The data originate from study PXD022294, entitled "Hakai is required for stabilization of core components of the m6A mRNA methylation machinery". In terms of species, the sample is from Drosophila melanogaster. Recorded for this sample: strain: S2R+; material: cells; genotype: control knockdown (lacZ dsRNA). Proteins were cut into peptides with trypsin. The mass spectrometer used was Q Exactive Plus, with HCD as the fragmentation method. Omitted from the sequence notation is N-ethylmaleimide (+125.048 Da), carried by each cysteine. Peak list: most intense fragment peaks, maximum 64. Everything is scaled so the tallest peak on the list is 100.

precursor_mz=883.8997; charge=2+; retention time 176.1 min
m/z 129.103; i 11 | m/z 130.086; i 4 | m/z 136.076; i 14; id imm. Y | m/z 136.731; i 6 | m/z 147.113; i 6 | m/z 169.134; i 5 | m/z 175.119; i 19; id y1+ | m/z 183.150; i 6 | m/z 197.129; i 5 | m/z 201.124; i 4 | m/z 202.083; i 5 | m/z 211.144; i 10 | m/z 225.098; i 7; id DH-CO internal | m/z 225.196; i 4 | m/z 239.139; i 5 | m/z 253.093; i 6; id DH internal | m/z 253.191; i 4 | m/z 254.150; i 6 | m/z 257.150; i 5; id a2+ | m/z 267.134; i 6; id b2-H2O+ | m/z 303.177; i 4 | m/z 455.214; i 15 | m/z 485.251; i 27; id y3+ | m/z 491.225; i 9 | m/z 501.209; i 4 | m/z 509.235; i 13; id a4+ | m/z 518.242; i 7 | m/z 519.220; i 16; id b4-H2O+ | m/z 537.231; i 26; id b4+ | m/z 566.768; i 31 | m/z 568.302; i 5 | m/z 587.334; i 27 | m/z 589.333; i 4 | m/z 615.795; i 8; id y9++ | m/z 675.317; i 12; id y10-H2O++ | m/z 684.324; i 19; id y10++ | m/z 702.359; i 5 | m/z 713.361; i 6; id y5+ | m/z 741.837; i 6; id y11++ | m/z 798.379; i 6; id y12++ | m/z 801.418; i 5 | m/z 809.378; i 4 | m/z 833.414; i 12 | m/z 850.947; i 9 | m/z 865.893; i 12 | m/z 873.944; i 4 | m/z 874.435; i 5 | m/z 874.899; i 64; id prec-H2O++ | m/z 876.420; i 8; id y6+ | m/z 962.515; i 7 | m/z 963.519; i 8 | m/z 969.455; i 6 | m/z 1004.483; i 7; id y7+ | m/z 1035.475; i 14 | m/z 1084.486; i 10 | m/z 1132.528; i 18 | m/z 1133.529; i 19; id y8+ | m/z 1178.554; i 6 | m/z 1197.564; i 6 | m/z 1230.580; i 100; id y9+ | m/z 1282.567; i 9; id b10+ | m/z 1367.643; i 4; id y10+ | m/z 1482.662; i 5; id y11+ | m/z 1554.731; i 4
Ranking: {"(+42.01)-ELDHPEQYLDFYR": 0.75, "something else": 0.25}
Neutral mass: 1765.785 Da